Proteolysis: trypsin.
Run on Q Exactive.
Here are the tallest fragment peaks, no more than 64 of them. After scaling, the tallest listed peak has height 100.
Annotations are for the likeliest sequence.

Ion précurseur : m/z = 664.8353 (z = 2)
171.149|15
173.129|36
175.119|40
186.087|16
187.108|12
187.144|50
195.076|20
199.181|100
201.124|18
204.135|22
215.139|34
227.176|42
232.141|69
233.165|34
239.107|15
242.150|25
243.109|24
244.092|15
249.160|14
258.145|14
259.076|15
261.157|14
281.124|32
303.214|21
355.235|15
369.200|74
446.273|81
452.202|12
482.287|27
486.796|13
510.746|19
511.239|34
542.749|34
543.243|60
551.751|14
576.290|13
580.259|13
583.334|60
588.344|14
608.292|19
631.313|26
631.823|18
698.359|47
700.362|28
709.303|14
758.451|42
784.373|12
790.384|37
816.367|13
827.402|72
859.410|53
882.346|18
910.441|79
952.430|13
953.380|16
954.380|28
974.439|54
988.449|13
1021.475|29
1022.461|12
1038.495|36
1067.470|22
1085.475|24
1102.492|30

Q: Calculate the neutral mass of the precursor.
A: 1327.656 Da, where the mass equals 2 times (m/z − 1.00728).

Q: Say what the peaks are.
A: y1 at 175.119, y2 at 232.141, y3 at 369.200, y4 at 482.287, y5 at 583.334, y6 at 698.359, y7 at 827.402, y8 at 974.439, y9 at 1102.492, y9 2+ at 551.751, y10 2+ at 608.292, b2 at 227.176, b3 at 355.235, b5 at 631.313, y8-CH4SO at 910.441, y9-CH4SO at 1038.495, y9-NH3 at 1085.475, y9-H2O 2+ at 542.749, y9-NH3 2+ at 543.243, a2 at 199.181, internal TL-CO at 187.144, internal TL at 215.139, internal LQ at 242.150

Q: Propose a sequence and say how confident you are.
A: LLQM[Oxidation]EDTLHGR
Est. probability: 99%
Could also be: none close

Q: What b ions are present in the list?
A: b2, b3 and b5.